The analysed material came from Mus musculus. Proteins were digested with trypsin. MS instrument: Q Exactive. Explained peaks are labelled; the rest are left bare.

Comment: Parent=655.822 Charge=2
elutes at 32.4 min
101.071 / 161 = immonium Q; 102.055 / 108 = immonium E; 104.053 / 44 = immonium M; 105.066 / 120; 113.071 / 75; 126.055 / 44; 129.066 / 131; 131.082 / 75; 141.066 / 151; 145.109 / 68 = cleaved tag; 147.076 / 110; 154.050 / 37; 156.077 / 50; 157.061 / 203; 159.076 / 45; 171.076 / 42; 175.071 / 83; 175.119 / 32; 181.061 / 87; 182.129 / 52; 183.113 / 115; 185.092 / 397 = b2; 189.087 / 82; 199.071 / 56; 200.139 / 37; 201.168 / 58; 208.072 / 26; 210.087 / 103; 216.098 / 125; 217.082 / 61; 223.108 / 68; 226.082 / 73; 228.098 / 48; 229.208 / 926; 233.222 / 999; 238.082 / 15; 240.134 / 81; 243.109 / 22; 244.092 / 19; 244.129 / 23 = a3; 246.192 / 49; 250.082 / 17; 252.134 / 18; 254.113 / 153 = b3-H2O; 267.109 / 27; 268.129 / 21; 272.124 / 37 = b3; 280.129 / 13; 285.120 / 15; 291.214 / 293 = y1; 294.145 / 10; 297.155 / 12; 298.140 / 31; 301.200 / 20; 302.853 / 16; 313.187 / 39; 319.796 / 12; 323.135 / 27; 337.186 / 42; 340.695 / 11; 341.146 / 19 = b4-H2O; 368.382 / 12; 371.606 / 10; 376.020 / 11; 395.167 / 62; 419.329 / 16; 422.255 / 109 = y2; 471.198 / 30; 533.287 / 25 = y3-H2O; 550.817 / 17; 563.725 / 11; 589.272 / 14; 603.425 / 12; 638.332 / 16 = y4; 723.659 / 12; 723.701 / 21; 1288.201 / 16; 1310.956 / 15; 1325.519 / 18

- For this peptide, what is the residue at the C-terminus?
  Lysine (K)

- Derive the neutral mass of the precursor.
  1309.629 Da, which is the difference m/z − 1.00728 multiplied by 2.

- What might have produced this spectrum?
  (ac)-AASSSQVSEMK(itraq4)
How sure: 0.99

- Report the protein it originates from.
  Proline-rich transmembrane protein 2 (Prrt2, E9PUL5), residues 2 to 12.